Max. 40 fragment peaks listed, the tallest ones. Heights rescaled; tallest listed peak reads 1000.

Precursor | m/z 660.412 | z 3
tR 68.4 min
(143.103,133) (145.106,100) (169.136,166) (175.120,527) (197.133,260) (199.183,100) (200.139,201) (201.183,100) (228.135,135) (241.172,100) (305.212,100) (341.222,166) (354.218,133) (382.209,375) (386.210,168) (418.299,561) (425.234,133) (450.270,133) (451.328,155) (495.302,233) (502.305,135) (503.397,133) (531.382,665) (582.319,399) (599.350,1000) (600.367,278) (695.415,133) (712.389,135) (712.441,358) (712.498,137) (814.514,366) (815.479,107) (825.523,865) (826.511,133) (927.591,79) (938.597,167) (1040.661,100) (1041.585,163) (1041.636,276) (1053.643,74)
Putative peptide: [iTRAQ8plex]-ILEPGLNILIPVLDR
How sure: 99%
PTMs: an iTRAQ 8-plex tag on the N-terminus
Chemical formula: C85[13C]7H159N22[15N]O24
Matched intensity: 70%
Cleavages seen: 10 of 14
Order not fixed by the main ion series: E3-G5, V12-D14
Fragment assignments: 599.350 is y5, 825.523 is y7, 531.382 is b2, 418.299 is b1, 175.120 is y1, 582.319 is y5-NH3, 382.209 is int PGLN, 814.514 is b5, 712.441 is y6, 1041.636 is b7, 200.139 is int LN-CO, 386.210 is y3-NH3, 938.597 is y8, 341.222 is int LNI, 228.135 is int LN, 502.305 is y4, 695.415 is y6-NH3, 503.397 is a2, 305.212 is whole tag, 927.591 is b6

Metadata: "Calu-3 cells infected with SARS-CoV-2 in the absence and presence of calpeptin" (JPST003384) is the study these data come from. The sample analysed here came from Homo sapiens. Experimental condition: strain: Calu-3; material: cells. Proteins were digested with trypsin. Acquired on TripleTOF 5600.